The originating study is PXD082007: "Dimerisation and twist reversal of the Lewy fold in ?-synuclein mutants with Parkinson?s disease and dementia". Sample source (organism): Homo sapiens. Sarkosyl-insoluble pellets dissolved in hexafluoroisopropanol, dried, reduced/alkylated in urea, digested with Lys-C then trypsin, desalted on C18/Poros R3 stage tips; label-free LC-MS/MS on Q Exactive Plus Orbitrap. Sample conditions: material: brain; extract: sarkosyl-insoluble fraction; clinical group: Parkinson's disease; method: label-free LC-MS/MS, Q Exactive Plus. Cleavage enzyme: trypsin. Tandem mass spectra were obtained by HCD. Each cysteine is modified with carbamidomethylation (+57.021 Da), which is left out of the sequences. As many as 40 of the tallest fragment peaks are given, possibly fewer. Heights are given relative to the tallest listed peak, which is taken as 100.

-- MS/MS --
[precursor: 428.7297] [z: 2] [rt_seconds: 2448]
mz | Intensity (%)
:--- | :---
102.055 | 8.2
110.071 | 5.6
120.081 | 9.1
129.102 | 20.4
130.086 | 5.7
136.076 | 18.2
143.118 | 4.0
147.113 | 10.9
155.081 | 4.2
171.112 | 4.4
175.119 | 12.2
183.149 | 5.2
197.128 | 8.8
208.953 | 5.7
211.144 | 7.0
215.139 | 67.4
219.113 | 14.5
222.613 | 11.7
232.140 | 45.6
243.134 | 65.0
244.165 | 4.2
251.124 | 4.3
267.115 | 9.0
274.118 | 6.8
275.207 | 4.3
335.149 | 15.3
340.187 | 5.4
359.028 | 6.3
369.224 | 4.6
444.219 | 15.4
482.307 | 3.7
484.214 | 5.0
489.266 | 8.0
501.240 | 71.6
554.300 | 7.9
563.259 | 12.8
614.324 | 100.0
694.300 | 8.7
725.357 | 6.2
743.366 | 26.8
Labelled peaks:
* 175.12 = y1
* 614.32 = y5
* 743.37 = y6
* 243.13 = b2
* 725.36 = y6-H2O
* 215.14 = a2
* 197.13 = int. PV
* 102.06 = Imm-E
Best hit: LEDPVQR
Estimated confidence: 0.60
Measured neutral mass: 855.445 Da